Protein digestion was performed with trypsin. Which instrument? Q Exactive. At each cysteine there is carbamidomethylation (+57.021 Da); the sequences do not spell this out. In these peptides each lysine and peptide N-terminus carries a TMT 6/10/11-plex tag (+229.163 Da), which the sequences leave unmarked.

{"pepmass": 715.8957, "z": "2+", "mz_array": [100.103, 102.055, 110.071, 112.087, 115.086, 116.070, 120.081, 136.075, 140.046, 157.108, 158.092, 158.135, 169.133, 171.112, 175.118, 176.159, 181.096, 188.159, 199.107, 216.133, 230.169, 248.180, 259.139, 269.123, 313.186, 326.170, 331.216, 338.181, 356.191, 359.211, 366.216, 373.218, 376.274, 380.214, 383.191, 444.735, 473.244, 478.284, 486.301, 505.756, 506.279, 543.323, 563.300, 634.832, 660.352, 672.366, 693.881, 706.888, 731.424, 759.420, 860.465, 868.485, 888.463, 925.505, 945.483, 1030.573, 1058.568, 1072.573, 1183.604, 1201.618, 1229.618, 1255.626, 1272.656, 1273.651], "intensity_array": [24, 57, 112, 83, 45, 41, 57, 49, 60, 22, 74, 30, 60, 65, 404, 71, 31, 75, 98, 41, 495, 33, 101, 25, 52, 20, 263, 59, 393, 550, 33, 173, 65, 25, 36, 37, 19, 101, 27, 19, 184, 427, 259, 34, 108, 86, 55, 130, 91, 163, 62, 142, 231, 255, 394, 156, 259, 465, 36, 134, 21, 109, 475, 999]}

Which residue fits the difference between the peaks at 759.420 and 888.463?
The residue mass of glutamate (E) is 129.043, which matches the gap of 129.043.

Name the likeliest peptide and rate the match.
EFGPVEGLPTR
Posterior probability: 0.99

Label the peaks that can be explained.
175.118 = y1 +R, 373.218 = y3 +PT, 486.301 = y4 +L, 543.323 = y5 +G, 672.366 = y6 +E, 868.485 = y8 +PV, 925.505 = y9 +G, 1072.573 = y10 +F, 359.211 = b1 +E, 506.279 = b2 +F, 563.300 = b3 +G, 660.352 = b4 +P, 759.420 = b5 +V, 888.463 = b6 +E, 945.483 = b7 +G, 1058.568 = b8 +L, 157.108 = y1-H2O, 158.092 = y1-NH3, 259.139 = y2-NH3, 356.191 = y3-NH3, 331.216 = a1, 478.284 = a2, 731.424 = a5, 860.465 = a6, 1030.573 = a8, 706.888 = precursor-H2O++, 171.112 = int. GL, 181.096 = int. PT-H2O, 199.107 = int. PT, 326.170 = int. PVE, 383.191 = int. GPVE, 102.055 = immonium E, 112.087 = immonium R-NH3, 120.081 = immonium F, 230.169 = cleaved tag

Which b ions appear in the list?
b1, b2, b3, b4, b5, b6, b7 and b8.

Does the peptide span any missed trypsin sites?
None.

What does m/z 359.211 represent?
m/z 359.211 is assigned as b1, that is, the first residue (E), charge 1+.

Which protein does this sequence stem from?
Pyruvate carboxylase (NEMVEDRAFT_v1g178585, A7RIZ1), residues 1045 to 1055 (shared; other genes: 1).